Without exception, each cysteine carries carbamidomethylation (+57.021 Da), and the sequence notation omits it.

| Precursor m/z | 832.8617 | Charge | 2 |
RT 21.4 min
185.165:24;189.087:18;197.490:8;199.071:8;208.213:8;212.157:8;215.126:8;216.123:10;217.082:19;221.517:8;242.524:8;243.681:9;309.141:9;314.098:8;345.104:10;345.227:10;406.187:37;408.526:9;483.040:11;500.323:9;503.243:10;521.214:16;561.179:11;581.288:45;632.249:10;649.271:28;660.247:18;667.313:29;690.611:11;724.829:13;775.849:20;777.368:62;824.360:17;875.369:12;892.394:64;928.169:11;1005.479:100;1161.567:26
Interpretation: DTDGDGVIDKQDACR - 0.99
Theoretical neutral mass: 1663.7108 Da
Precursor error: -1.2 ppm
Share of listed intensity explained: 73%
Backbone bonds with an ion: 10 of 14
Measured neutral mass: 1663.709 Da
Fragment matches:
406.187	y3
521.214	y4
649.271	y5
777.368	y6
892.394	y7
1005.479	y8
503.243	y8²⁺
1161.567	y10
581.288	y10²⁺
667.313	y12²⁺
724.829	y13²⁺
217.082	b2
561.179	b6
660.247	b7
632.249	y5-NH3
875.369	y7-NH3
199.071	b2-H2O
314.098	b3-H2O
189.087	a2
345.104	internal DGDG

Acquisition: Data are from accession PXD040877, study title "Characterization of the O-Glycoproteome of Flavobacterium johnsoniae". Sample from Flavobacterium johnsoniae UW101. Sample details: strain: UW101; extract: SDS-PAGE gel bands, trypsin digest. Peptides were produced with trypsin as the protease. Instrument used: Orbitrap Fusion Lumos.